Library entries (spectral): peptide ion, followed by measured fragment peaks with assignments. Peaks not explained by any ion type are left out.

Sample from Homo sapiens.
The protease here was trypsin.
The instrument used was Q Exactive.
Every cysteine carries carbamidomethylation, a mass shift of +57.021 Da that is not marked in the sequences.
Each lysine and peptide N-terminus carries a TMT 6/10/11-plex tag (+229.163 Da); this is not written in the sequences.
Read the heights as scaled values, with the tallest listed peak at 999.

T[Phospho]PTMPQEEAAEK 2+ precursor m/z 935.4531
230.170	999	intact tag
355.161	125	PQE internal
376.275	390	y1
411.183	302	b1
484.203	82	PQEE internal
505.316	214	y2
511.307	77	b3-98
555.240	48	PQEEA internal
576.354	209	y3
591.273	73	b3-18
642.349	130	b4-98
647.390	194	y4
776.432	151	y5
886.467	167	parent-98^2+
905.477	166	y6
1112.584	50	y8-18
1130.586	555	y8
1261.620	47	y9
1362.664	65	y10
1459.725	159	y11
Est. probability: 0.99